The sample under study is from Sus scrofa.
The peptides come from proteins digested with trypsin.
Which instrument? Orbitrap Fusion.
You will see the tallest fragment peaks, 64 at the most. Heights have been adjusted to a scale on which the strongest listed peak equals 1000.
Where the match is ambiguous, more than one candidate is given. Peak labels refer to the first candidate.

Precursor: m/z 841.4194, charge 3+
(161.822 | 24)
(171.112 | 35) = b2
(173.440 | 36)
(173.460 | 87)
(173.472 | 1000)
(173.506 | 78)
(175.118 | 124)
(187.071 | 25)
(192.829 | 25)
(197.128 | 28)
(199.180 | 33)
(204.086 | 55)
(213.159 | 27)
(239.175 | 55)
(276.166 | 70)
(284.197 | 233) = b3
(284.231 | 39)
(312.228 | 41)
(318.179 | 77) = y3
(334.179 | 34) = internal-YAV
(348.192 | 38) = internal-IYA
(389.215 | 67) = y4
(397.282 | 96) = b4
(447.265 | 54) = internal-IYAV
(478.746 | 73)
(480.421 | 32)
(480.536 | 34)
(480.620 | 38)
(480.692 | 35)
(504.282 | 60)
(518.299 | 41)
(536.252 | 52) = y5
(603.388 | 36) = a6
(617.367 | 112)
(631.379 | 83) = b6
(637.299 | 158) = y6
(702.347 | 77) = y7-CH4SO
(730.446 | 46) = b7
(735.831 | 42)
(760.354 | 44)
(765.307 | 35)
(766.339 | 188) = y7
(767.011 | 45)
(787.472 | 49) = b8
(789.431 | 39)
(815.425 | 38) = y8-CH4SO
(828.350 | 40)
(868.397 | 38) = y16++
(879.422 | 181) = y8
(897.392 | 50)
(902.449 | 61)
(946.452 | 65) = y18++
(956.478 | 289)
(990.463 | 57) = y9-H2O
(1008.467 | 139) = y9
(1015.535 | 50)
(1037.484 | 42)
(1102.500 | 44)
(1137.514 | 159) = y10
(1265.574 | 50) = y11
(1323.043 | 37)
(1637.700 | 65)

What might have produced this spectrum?
- GIIIYAVGVGEANQEELETM(ox)AGNK, confident

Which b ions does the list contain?
b2, b3, b4, b6, b7 and b8.

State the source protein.
Collagen alpha-5(VI) chain (COL6A5, A0A8D1H7U8), residues 938 to 961 (not unique: other genes encoding it, 12).

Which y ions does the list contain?
y3, y4, y5, y6, y7, y8, y9, y10, y11, y16 and y18.

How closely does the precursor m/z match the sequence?
The m/z calculates to 841.4196, so the error is -0.3 ppm.